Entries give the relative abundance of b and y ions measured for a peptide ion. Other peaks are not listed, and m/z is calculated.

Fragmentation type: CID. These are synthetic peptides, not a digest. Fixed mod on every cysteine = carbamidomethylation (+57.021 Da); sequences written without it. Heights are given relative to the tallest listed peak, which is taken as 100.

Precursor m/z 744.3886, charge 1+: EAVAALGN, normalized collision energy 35
300.155 2 b3
303.166 4 y3
371.193 5 b4
374.203 12 y4
442.230 31 b5
445.241 18 y5
544.309 11 y6
555.314 100 b6
612.335 64 b7
615.346 2 y7

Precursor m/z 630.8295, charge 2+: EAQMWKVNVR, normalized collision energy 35
201.087 2 b2
274.187 7 y2
329.146 25 b3
387.684 3 b6^2+
388.230 38 y3
401.240 5 y6^2+
460.186 8 b4
466.760 13 y7^2+
487.299 70 y4
530.790 36 y8^2+
543.774 1 b9^2+
566.308 60 y9^2+
615.394 86 y5
646.265 11 b5
774.360 3 b6
801.473 100 y6
873.429 16 b7
932.513 60 y7
987.472 4 b8
1060.572 5 y8
1086.540 8 b9
1131.609 7 y9

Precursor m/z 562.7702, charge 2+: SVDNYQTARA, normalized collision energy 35
187.108 16 b2
246.156 26 y2
302.135 9 b3
317.193 20 y3
355.185 2 y6^2+
416.178 10 b4
418.241 63 y4
469.720 28 y8^2+
518.246 90 b9^2+
546.299 67 y5
579.241 22 b5
707.299 14 b6
709.363 28 y6
808.347 5 b7
823.406 19 y7
879.384 8 b8
938.433 100 y8

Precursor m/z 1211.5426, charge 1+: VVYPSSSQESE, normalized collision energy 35
633.324 2 b6
666.258 3 y6
720.356 2 b7
848.415 8 b8
850.342 100 y8
977.457 21 b9
1013.406 82 y9
1064.490 12 b10

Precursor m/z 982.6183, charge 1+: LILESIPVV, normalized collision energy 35
314.207 5 y3
340.259 2 b3
427.292 5 y4
469.302 5 b4
556.334 19 b5
669.418 100 b6
756.450 2 y7
865.539 4 b8

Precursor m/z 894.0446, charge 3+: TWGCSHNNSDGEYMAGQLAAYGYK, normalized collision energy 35
288.134 2 b2
310.176 3 y2
345.156 1 b3
367.198 16 y3
457.243 2 y8^2+
479.185 1 b8^2+
505.186 2 b4
521.272 2 y10^2+
522.701 3 b9^2+
530.261 28 y4
580.215 3 b10^2+
586.792 5 y11^2+
592.218 1 b5
601.298 37 y5
608.725 2 b11^2+
668.324 11 y12^2+
672.335 49 y6
673.247 34 b12^2+
729.277 6 b6
732.845 8 y13^2+
754.778 36 b13^2+
761.356 9 y14^2+
785.419 32 y7
818.869 4 y15^2+
820.299 38 b14^2+
843.320 8 b7
855.817 64 b15^2+
862.385 12 y16^2+
884.328 3 b16^2+
913.478 19 y8
919.407 2 y17^2+
948.357 27 b17^2+
957.363 4 b8
970.499 100 y9
976.428 1 y18^2+
1004.899 52 b18^2+
1040.418 41 b19^2+
1041.536 71 y10
1044.395 6 b9
1075.936 42 b20^2+
1088.474 4 y20^2+
1157.468 44 b21^2+
1159.422 8 b10
1168.489 4 y21^2+
1172.577 27 y11
1185.979 11 b22^2+
1197.000 22 y22^2+
1216.444 5 b11
1267.510 23 b23^2+
1290.039 2 y23^2+
1335.640 12 y12
1345.486 14 b12
1508.550 5 b13
1521.704 1 y14

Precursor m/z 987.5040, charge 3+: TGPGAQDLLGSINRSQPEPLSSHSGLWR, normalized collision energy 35
384.188 2 b5
512.246 2 b6
531.304 2 y4
570.301 23 y10^2+
618.336 6 y5
627.273 6 b7
683.349 27 y12^2+
690.865 2 b14^2+
734.381 2 b15^2+
740.357 4 b8
755.395 4 y6
798.410 17 b16^2+
842.427 6 y7
846.937 2 b17^2+
853.441 8 b9
868.945 10 y15^2+
910.463 4 b10
911.458 19 b18^2+
925.966 25 y16^2+
929.459 42 y8
959.984 8 b19^2+
1016.527 2 b20^2+
1026.025 19 y18^2+
1042.543 2 y9
1054.535 100 y19^2+
1103.559 4 b22^2+
1111.077 46 y20^2+
1139.596 37 y10
1167.619 44 y21^2+
1172.088 4 b23^2+
1215.604 4 b24^2+
1225.133 44 y22^2+
1244.115 2 b25^2+
1268.638 4 y11
1289.162 46 y23^2+
1300.657 4 b26^2+
1324.681 12 y24^2+
1353.191 15 y25^2+
1365.691 40 y12
1380.723 4 b14
1393.696 6 b27^2+
1401.718 4 y26^2+
1467.755 2 b15
1595.814 12 b16
1821.909 2 b18

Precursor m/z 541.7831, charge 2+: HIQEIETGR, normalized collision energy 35
251.150 34 b2
333.188 11 y3
379.209 2 b3
462.231 7 y4
473.254 3 y8^2+
508.251 7 b4
575.315 11 y5
621.336 4 b5
704.357 18 y6
750.378 7 b6
832.416 100 y7
851.426 1 b7
945.500 16 y8

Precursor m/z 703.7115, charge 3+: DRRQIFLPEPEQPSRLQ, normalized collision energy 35
214.622 2 b3^2+
260.160 4 y2
272.135 1 b2
278.651 4 b4^2+
300.677 1 y5^2+
335.193 2 b5^2+
364.706 1 y6^2+
408.727 12 b6^2+
416.262 1 y3
428.236 2 b3
429.227 4 y7^2+
465.269 12 b7^2+
477.754 10 y8^2+
503.294 5 y4
513.796 9 b8^2+
542.275 4 y9^2+
556.295 7 b4
578.317 100 b9^2+
590.801 12 y10^2+
600.346 30 y5
626.844 11 b10^2+
647.344 15 y11^2+
669.379 12 b5
691.365 54 b11^2+
720.878 2 y12^2+
728.405 21 y6
755.394 26 b12^2+
777.420 6 y13^2+
803.920 9 b13^2+
816.448 9 b6
841.449 4 y14^2+
847.436 10 b14^2+
857.448 12 y7
919.500 9 y15^2+
925.487 12 b15^2+
929.532 7 b7
954.500 80 y8
982.029 65 b16^2+
997.550 2 y16^2+
1026.584 2 b8
1083.543 2 y9
1155.627 1 b9
1180.596 19 y10
1293.680 1 y11

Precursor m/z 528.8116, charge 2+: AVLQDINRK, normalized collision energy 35
171.113 7 b2
284.197 6 b3
303.214 3 y2
387.217 8 y6^2+
412.255 2 b4
417.257 9 y3
443.759 100 y7^2+
493.293 8 y8^2+
640.366 1 b6
645.368 32 y5
773.426 27 y6
886.510 17 y7
910.510 6 b8